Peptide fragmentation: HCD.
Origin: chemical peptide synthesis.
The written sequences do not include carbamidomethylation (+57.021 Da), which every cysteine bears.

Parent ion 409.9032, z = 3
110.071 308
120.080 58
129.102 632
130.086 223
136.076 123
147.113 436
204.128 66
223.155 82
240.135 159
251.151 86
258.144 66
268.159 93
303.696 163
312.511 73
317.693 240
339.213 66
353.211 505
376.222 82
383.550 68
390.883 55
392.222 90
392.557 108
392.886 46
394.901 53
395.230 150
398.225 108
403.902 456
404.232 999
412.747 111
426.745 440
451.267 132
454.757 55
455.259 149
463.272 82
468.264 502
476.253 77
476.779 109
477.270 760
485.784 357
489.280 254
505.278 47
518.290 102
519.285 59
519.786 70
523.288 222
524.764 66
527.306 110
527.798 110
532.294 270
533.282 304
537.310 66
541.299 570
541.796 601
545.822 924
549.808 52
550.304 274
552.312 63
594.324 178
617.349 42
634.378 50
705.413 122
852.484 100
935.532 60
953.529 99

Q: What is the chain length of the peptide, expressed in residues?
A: Residue count: 10.

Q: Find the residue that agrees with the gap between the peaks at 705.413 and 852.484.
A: The spacing comes out at 147.071. That corresponds to phenylalanine (F), residue mass 147.068.

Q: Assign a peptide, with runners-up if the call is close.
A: HLRQVAFTQK
Posterior probability: 99%

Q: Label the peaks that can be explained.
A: 147.113 (y1 +K), 376.222 (y3 +TQ), 523.288 (y4 +F), 594.324 (y5 +A), 489.280 (y8^2 +RQV), 545.822 (y9^2 +L), 251.151 (b2 +HL), 204.128 (b3^2 +R), 268.159 (b4^2 +Q), 634.378 (b5 +V), 317.693 (b5^2), 705.413 (b6 +A), 353.211 (b6^2), 852.484 (b7 +F), 426.745 (b7^2), 953.529 (b8 +T), 477.270 (b8^2), 541.299 (b9^2 +Q), 129.102 (y1-H2O), 130.086 (y1-NH3), 258.144 (y2-NH3), 505.278 (y4-H2O), 537.310 (y9-NH3^2), 617.349 (b5-NH3), 468.264 (b8-H2O^2), 532.294 (b9-H2O^2), 223.155 (a2), 403.902 (parent-H2O^3), 404.232 (parent-NH3^3), 110.071 (H immonium), 120.080 (F immonium), 541.796 (b9^2 isotope)